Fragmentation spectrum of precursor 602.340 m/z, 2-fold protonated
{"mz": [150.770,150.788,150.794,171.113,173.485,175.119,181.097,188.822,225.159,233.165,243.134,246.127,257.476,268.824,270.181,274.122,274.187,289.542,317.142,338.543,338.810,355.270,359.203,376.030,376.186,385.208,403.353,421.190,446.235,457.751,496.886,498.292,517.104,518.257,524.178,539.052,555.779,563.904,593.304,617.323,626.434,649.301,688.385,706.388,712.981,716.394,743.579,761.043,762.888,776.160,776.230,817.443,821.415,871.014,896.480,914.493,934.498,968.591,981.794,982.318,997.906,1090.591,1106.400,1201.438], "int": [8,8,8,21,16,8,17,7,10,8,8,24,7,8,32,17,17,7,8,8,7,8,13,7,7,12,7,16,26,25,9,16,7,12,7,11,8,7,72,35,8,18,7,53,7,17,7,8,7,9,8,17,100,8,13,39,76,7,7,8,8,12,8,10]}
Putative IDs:
* LGVLDLFSSPR 0.99
PTMs: none
Elemental formula: C55H90N14O16
Calculated monoisotopic mass: 1202.6659 Da
Share of listed intensity explained: 48%
Bond coverage: 9 of 10
Measured neutral mass: 1202.665 Da
Fragment annotation:
171.113,b2
175.119,y1
270.181,b3
359.203,y3
376.186,int DLF
385.208,int GVLD
446.235,y4
498.292,b5
593.304,y5
706.388,y6
821.415,y7
914.493,b9-H2O
934.498,y8
1090.591,y10

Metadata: Organism(s): Chlamydomonas reinhardtii. Sample details: material: soluble secretome of mating gametes; extract: SDS-PAGE gel slice, tryptic digest. Proteins were digested with trypsin. The measurements were made on Orbitrap Fusion.